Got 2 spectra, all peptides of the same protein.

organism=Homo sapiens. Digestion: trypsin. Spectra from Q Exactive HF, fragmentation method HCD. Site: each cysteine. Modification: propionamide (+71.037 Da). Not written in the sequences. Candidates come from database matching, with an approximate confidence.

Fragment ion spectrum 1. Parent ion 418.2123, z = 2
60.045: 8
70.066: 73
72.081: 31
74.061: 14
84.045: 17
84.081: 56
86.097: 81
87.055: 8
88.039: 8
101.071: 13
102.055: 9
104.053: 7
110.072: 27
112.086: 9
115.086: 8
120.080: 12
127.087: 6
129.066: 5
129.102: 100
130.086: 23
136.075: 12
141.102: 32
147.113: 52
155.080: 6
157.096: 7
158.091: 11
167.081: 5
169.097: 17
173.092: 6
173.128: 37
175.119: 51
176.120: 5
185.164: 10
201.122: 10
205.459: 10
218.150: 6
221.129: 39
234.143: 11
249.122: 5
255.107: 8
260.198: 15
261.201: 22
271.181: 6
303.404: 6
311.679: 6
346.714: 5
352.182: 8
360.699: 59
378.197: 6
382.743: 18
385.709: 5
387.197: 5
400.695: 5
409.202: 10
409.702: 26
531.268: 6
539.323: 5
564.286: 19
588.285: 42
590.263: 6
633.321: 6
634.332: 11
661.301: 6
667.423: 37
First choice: DRGGFGAR 95%
Peaks accounted for:
60.045: 8 unknown
70.066: 73 unknown
72.081: 31 unknown
74.061: 14 unknown
84.045: 17 unknown
84.081: 56 unknown
86.097: 81 unknown
87.055: 8 unknown
88.039: 8 a1
101.071: 13 unknown
102.055: 9 unknown
104.053: 7 unknown
110.072: 27 unknown
112.086: 9 immonium R-NH3
115.086: 8 unknown
120.080: 12 immonium F
127.087: 6 unknown
129.066: 5 unknown
129.102: 100 unknown
130.086: 23 unknown
136.075: 12 unknown
141.102: 32 unknown
147.113: 52 unknown
155.080: 6 unknown
157.096: 7 unknown
158.091: 11 y1-NH3
167.081: 5 unknown
169.097: 17 unknown
173.092: 6 unknown
173.128: 37 unknown
175.119: 51 y1
176.120: 5 y1 M+1
185.164: 10 unknown
201.122: 10 unknown
205.459: 10 unknown
218.150: 6 unknown
221.129: 39 unknown
234.143: 11 unknown
249.122: 5 unknown
255.107: 8 b2-NH3
260.198: 15 unknown
261.201: 22 unknown
271.181: 6 unknown
303.404: 6 unknown
311.679: 6 unknown
346.714: 5 unknown
352.182: 8 y7-NH3(2+)
360.699: 59 y7(2+)
378.197: 6 unknown
382.743: 18 unknown
385.709: 5 unknown
387.197: 5 unknown
400.695: 5 unknown
409.202: 10 precursor-H2O(2+)
409.702: 26 precursor-NH3(2+)
531.268: 6 unknown
539.323: 5 unknown
564.286: 19 y6
588.285: 42 unknown
590.263: 6 b6
633.321: 6 unknown
634.332: 11 unknown
661.301: 6 b7
667.423: 37 unknown

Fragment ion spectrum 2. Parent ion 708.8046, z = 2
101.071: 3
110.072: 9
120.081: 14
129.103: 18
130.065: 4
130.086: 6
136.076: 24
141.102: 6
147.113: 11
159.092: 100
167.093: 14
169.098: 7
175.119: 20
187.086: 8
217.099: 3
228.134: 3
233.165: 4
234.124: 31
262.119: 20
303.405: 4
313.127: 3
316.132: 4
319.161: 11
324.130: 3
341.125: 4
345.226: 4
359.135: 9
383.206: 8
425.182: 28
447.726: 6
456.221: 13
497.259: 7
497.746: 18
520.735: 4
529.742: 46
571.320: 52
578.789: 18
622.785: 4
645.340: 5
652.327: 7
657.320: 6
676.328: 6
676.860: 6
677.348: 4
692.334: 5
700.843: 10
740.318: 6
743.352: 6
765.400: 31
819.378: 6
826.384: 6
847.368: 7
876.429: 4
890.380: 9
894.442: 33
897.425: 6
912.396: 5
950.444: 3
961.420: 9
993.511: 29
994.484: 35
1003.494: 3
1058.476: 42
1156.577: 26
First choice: DGWPAM[Oxidation]CIHGDK 99%
Peaks accounted for:
101.071: 3 unknown
110.072: 9 immonium H
120.081: 14 unknown
129.103: 18 y1-H2O
130.065: 4 unknown
130.086: 6 y1-NH3
136.076: 24 unknown
141.102: 6 unknown
147.113: 11 y1
159.092: 100 immonium W
167.093: 14 unknown
169.098: 7 unknown
175.119: 20 unknown
187.086: 8 unknown
217.099: 3 unknown
228.134: 3 unknown
233.165: 4 unknown
234.124: 31 unknown
262.119: 20 unknown
303.405: 4 unknown
313.127: 3 unknown
316.132: 4 internal PAM[Oxidation]
319.161: 11 y3
324.130: 3 unknown
341.125: 4 b3-H2O
345.226: 4 unknown
359.135: 9 b3
383.206: 8 unknown
425.182: 28 unknown
447.726: 6 unknown
456.221: 13 y4
497.259: 7 unknown
497.746: 18 y9-CH4SO(2+)
520.735: 4 y9-H2O(2+)
529.742: 46 y9(2+)
571.320: 52 unknown
578.789: 18 unknown
622.785: 4 y10(2+)
645.340: 5 unknown
652.327: 7 unknown
657.320: 6 unknown
676.328: 6 unknown
676.860: 6 unknown
677.348: 4 unknown
692.334: 5 unknown
700.843: 10 unknown
740.318: 6 internal PAM[Oxidation]CIH
743.352: 6 y6
765.400: 31 unknown
819.378: 6 unknown
826.384: 6 y7-CH4SO
847.368: 7 unknown
876.429: 4 unknown
890.380: 9 y7
894.442: 33 unknown
897.425: 6 y8-CH4SO
912.396: 5 unknown
950.444: 3 unknown
961.420: 9 y8
993.511: 29 unknown
994.484: 35 y9-CH4SO
1003.494: 3 unknown
1058.476: 42 y9
1156.577: 26 unknown

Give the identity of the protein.
Probable ATP-dependent RNA helicase DDX17 (DDX17, Q92841).

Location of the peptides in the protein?
DRGGFGAR (93-100), DGWPAMCIHGDK (441-452).

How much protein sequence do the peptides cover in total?
3% of the protein: 20 of 729 residues.